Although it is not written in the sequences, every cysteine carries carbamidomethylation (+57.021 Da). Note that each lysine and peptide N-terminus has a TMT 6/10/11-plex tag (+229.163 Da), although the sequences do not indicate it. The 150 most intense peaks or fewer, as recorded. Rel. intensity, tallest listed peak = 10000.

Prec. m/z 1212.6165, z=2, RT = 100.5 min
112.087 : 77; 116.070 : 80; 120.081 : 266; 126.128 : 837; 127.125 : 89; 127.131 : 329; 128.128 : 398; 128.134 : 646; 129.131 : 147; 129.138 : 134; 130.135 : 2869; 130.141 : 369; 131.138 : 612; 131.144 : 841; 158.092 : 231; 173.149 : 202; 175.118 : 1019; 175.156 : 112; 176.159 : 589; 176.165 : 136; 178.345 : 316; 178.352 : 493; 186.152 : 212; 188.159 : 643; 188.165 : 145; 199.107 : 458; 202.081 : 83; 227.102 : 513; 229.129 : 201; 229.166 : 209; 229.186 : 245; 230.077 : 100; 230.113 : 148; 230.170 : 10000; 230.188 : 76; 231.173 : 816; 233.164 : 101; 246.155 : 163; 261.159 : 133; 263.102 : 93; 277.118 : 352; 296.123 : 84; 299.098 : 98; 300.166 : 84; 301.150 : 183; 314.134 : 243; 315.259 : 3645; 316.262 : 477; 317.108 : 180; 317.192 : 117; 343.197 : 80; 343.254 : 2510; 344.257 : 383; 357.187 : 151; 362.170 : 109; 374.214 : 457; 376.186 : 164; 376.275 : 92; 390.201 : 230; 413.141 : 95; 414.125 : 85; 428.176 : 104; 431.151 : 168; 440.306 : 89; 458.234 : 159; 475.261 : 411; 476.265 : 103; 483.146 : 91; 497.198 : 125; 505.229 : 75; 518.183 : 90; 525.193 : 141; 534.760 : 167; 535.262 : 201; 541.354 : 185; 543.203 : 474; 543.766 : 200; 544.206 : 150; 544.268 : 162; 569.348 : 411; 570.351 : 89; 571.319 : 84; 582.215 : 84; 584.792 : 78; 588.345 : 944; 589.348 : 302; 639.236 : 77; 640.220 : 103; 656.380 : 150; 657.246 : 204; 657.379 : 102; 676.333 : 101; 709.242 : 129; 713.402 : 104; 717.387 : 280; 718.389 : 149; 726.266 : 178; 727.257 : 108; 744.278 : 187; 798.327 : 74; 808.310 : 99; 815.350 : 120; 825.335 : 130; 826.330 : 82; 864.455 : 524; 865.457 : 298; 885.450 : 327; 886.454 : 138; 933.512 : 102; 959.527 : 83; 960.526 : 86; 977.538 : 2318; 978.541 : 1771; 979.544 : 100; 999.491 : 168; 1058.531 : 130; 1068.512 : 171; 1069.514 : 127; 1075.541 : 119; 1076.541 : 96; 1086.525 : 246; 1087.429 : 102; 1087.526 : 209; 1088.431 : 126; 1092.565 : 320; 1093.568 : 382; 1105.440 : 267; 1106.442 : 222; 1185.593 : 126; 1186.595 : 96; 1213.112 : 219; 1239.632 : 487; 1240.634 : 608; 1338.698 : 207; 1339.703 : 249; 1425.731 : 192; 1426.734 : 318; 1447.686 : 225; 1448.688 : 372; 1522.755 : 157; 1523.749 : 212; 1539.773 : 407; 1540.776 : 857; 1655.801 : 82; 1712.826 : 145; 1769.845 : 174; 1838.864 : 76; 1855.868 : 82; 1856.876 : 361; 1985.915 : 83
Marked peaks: 112.087 [imm R-NH3], 120.081 [imm F], 126.128 [reporter], 127.125 [reporter], 127.131 [reporter], 128.128 [reporter], 128.134 [reporter], 129.131 [reporter], 129.138 [reporter], 130.135 [reporter], 130.141 [reporter], 131.138 [reporter], 131.144 [reporter], 158.092 [y1-NH3], 175.118 [y1], 199.107 [internal-PE-CO], 202.081 [internal-NS], 227.102 [internal-PE], 229.129 [y2-NH3], 230.077 [internal-DN], 230.113 [internal-TGA], 230.170 [intact tag], 231.173 [intact tag iso1], 233.164 [internal-IF-CO], 246.155 [y2], 261.159 [internal-IF], 263.102 [internal-FD], 277.118 [internal-FE], 296.123 [internal-PES-H2O], 299.098 [internal-DNS-H2O], 300.166 [y3-NH3], 301.150 [internal-NSV], 314.134 [internal-PES], 315.259 [a1], 316.262 [a1 iso1], 317.108 [internal-DNS], 317.192 [y3], 343.197 [internal-LTGA], 343.254 [b1], 344.257 [b1 iso1], 357.187 [y4-NH3], 362.170 [internal-VFD], 374.214 [y4], 376.186 [internal-FDI], 390.201 [internal-IFE], 428.176 [internal-PESGG], 440.306 [b2], 458.234 [y5-NH3], 475.261 [y5], 476.265 [y5 iso1], 505.229 [internal-DIFE], 541.354 [a3], 543.203 [internal-PESGGD], 544.206 [internal-PESGGD iso1], 569.348 [b3], 570.351 [b3 iso1], 571.319 [y6-NH3], 588.345 [y6], 589.348 [y6 iso1], 656.380 [b4], 657.379 [b4 iso1], 713.402 [b5], 717.387 [y7], 718.389 [y7 iso1], 864.455 [y8], 865.457 [y8 iso1], 885.450 [b7], 886.454 [b7 iso1], 959.527 [y9-H2O], 960.526 [y9-H2O iso1], 977.538 [y9], 978.541 [y9 iso1], 979.544 [y9 iso2], 999.491 [b8], 1058.531 [a9], 1068.512 [b9-H2O], 1069.514 [b9-H2O iso1], 1075.541 [y10-NH3], 1076.541 [y10-NH3 iso1], 1086.525 [b9], 1087.526 [b9 iso1], 1092.565 [y10], 1093.568 [y10 iso1], 1185.593 [b10], 1186.595 [b10 iso1], 1239.632 [y11], 1240.634 [y11 iso1], 1338.698 [y12], 1339.703 [y12 iso1], 1425.731 [y13], 1426.734 [y13 iso1], 1447.686 [b12], 1448.688 [b12 iso1], 1522.755 [y14-NH3], 1523.749 [y14-NH3 iso1], 1539.773 [y14], 1838.864 [y18-NH3], 1855.868 [y18]
Best hit: IPESGGDNSVFDIFELTGAAR
Confidence in the match: 0.99
Lower-ranked matches: none found
Modified residues: only the fixed ones | Matched intensity: 83% | Backbone bonds with an ion: 19 of 20 | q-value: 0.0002 | From protein: Thrombospondin-1 (THBS1, P07996) | Location: 21-41 | Measured neutral mass: 2423.218 Da

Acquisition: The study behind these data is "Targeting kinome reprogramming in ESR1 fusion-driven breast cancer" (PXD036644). Species listed for the study: Homo sapiens and Mus musculus. Recorded for this sample: material: patient-derived xenograft tumor; clinical group: ER-positive breast cancer; fraction: 05. Enzyme used for proteolysis: trypsin. Note that the data were acquired on LTQ Orbitrap with HCD fragmentation.